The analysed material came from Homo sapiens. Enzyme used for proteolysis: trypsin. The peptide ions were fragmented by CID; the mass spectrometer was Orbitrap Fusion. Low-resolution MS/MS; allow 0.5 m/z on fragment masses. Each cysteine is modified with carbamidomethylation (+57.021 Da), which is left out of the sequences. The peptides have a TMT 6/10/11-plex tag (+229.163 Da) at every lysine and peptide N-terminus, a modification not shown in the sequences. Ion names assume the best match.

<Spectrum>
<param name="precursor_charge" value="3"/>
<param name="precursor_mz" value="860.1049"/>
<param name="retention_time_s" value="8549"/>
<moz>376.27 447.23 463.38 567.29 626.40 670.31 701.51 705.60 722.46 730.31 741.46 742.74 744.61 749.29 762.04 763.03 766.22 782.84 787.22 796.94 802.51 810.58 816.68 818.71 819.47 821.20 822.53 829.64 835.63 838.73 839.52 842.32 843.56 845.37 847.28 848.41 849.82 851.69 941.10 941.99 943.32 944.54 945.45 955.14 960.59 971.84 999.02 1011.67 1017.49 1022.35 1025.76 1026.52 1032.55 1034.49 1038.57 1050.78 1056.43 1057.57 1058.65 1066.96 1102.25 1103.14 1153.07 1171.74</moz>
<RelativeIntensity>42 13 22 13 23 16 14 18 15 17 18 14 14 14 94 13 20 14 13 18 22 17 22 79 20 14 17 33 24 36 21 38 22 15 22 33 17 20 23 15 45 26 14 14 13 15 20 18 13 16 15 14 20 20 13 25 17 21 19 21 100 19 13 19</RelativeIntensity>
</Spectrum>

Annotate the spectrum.
376.27 (y1) | 463.38 (y2) | 626.40 (y3) | 741.46 (y4) | 943.32 (y6) | 1056.43 (y7) | 1032.55 (b7) | 705.60 (b10²⁺) | 762.04 (b11²⁺) | 818.71 (b12²⁺) | 1102.25 (b17²⁺) | 1038.57 (y16²⁺ or y7-H2O)

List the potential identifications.
1) CLDSEVVTFEILSDDYSK: almost certain, 99%